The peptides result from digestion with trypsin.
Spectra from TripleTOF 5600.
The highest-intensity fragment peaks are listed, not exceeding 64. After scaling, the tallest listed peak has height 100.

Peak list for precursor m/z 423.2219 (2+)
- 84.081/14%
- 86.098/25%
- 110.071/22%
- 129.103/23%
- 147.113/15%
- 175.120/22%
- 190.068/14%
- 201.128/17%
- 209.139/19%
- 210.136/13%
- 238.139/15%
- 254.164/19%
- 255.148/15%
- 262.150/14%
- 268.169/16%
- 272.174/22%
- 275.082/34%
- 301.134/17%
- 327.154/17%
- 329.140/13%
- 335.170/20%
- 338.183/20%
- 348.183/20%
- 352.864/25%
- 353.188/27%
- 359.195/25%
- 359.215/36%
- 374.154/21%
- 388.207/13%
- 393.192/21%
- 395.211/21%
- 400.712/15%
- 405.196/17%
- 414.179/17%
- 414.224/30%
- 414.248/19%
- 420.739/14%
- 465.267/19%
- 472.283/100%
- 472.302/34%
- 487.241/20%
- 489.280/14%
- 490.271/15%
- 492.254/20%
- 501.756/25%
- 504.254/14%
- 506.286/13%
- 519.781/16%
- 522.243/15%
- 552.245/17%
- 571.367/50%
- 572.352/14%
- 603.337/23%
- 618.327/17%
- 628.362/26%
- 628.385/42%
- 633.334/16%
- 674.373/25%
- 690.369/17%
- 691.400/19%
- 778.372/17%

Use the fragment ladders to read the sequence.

Taking the precursor at m/z 423.2219 with its charge of 2+, we get a neutral mass of 844.429 Da.

y ladder as read from the C-terminus, with water plus a proton (19.018) as the base:
y1 175.120: +156.102 = R
y2 272.174: +97.054 = P
y3 359.195: +87.021 = S
y4 472.283: +113.088 = L/I
y5 628.385: +156.102 = R
Beyond the last y ion, up to the whole peptide (MH+): 217.05 = possibly C(+57.02) + G

b ions in order from the N-terminus, measured from a proton (1.007):
b ion 374.154: +373.147 = residues not identified by this step
b ion 487.241: +113.087 = L/I
MH+ minus water minus the last b ion: 340.18 = residues not identified by this step

Sequence with mass gaps: {217.05}RLSPR. L = Leu or Ile.

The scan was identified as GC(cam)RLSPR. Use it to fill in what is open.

- GC(cam): calculated 217.052, observed 217.05
Calculated mass 844.434 Da; observed 844.429 Da.

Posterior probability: 95%
Fragment assignments: 86.098 (Imm-L/I), 175.120 (y1), 190.068 (a2), 255.148 (y2-NH3), 272.174 (y2), 359.195 (y3), 374.154 (b3), 414.224 (p-H2O++), 472.283 (y4), 487.241 (b4), 628.385 (y5)